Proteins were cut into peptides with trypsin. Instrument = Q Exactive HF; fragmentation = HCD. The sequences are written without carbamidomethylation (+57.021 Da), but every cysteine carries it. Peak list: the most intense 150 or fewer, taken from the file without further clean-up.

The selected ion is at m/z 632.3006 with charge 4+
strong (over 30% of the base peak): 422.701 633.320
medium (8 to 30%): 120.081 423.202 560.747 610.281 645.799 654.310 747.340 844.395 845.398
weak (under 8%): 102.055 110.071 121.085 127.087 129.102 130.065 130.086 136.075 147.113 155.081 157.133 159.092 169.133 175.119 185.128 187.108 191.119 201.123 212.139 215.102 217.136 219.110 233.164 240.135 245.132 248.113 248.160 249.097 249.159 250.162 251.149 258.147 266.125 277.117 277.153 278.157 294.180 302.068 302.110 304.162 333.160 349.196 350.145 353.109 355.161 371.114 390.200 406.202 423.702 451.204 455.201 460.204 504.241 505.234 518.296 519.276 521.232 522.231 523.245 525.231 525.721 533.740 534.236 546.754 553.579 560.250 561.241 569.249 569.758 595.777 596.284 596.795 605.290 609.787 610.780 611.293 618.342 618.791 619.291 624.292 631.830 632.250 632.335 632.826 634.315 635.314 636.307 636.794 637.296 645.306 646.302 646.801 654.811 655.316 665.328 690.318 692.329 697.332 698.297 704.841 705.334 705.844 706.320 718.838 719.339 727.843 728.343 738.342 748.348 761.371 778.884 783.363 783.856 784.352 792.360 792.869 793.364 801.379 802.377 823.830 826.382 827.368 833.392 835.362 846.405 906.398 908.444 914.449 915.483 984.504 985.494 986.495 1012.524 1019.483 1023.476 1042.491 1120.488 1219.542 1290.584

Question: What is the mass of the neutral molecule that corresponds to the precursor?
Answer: That works out to 2525.173 Da: (m/z − 1.00728) × 4.

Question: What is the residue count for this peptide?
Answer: 23 residues in total.

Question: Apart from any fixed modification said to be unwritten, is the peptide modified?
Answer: No, none.

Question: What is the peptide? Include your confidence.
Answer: QHTGGEATHFAVAFEVPGWNNEK
Probability: 0.99

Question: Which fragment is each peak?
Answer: y1 at 147.113, y3 at 390.200, y4 at 504.241, y5 at 690.318, y6 at 747.340, y7 at 844.395, y7^2 at 422.701, y10^2 at 610.281, y11^2 at 645.799, y18^2 at 1023.476, b2 at 266.125, b9^2 at 460.204, b10^2 at 533.740, b11^2 at 569.249, b12^2 at 618.791, b13^2 at 654.310, b14^2 at 727.843, b15^2 at 792.360, y1-18 at 129.102, y1-17 at 130.086, y2-18 at 258.147, y7-18 at 826.382, y7-17 at 827.368, y11-18^2 at 636.794, y16-18^2 at 914.449, b2-18 at 248.113, b2-17 at 249.097, b3-17 at 350.145, b9-18^2 at 451.204, b10-17^2 at 525.231, b11-17 at 1120.488, b11-18^2 at 560.250, b11-17^2 at 560.747, b12-17 at 1219.542, b12-18^2 at 609.787, b13-17 at 1290.584, b13-18^2 at 645.306, b14-18^2 at 718.838, b14-17^2 at 719.339, b15-18^2 at 783.363, b15-17^2 at 783.856, b16-17^2 at 833.392, internal-PG-28 at 127.087, internal-PG at 155.081, internal-FA-28 at 191.119, internal-FA at 219.110, internal-FE at 277.117, internal-PGWN at 455.201, immonium E at 102.055, immonium H at 110.071, immonium F at 120.081, immonium W at 159.092, immonium F+i at 121.085, y7^2+i at 423.202, y7^2+2i at 423.702, y10^2+i at 610.780, b12^2+i at 619.291, y11-18^2+i at 637.296, y11^2+i at 646.302, y11^2+2i at 646.801, b13^2+i at 654.811, b13^2+2i at 655.316, b14^2+i at 728.343, y6+i at 748.348, b15-17^2+i at 784.352, b15^2+i at 792.869, b15^2+2i at 793.364, y7+i at 845.398, y7+2i at 846.405

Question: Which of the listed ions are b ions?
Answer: b2, b9, b10, b11, b12, b13, b14 and b15.

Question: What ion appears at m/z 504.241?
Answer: The peak at m/z 504.241 belongs to y4, i.e. the last 4 residues (NNEK), charge 1+.

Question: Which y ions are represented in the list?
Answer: y1, y3, y4, y5, y6, y7, y10, y11 and y18.

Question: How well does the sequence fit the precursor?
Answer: Against the calculated m/z of 632.3004, the error is +0.4 ppm.